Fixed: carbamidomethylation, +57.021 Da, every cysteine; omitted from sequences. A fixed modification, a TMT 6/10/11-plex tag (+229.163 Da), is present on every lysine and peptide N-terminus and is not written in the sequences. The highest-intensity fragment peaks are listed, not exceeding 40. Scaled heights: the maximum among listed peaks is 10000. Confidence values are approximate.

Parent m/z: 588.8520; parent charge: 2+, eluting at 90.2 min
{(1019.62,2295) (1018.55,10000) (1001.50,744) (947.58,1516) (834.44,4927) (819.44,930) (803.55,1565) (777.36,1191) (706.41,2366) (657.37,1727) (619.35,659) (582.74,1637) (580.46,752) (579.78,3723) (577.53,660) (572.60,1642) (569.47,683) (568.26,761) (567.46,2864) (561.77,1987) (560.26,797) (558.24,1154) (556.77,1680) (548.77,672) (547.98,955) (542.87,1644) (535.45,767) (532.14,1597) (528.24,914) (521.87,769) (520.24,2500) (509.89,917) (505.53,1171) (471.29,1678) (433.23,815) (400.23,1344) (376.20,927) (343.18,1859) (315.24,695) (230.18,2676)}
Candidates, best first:
1. LGAGESGK | 0.99
Molecular formula: C45[13C]8H91N11[15N]2O16
Calculated mass: 1175.6916 Da
Intensity explained: 36%
Bond coverage: 7 of 7
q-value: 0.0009
Residues whose order the peaks leave open: none
Annotated peaks:
{(1019.62,2295)[?] (1018.55,10000)[?] (1001.50,744)[?] (947.58,1516)[?] (834.44,4927)[y(7)] (819.44,930)[?] (803.55,1565)[?] (777.36,1191)[y(6)] (706.41,2366)[y(5)] (657.37,1727)[b(5)] (619.35,659)[?] (582.74,1637)[?] (580.46,752)[?] (579.78,3723)[prec-H2O++] (577.53,660)[?] (572.60,1642)[?] (569.47,683)[?] (568.26,761)[?] (567.46,2864)[?] (561.77,1987)[?] (560.26,797)[?] (558.24,1154)[?] (556.77,1680)[?] (548.77,672)[?] (547.98,955)[?] (542.87,1644)[?] (535.45,767)[?] (532.14,1597)[?] (528.24,914)[b(4)] (521.87,769)[?] (520.24,2500)[y(3)] (509.89,917)[?] (505.53,1171)[?] (471.29,1678)[b(3)] (433.23,815)[y(2)] (400.23,1344)[b(2)] (376.20,927)[y(1)] (343.18,1859)[b(1)] (315.24,695)[a(1)] (230.18,2676)[?]}

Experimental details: Sampled organism(s): Rattus norvegicus. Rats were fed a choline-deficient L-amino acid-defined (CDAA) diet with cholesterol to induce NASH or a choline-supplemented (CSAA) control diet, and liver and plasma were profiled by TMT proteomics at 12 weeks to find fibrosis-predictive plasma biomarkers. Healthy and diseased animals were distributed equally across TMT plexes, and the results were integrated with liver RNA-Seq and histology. Recorded for this sample: strain: Han Wistar (RjHan:WI); time: 12 weeks on diet; diet: CDAA and CSAA animals mixed in one TMT plex. The protease here was trypsin. Instrument = Orbitrap Fusion Lumos; fragmentation = CID. Fragment tolerance: 0.5 m/z.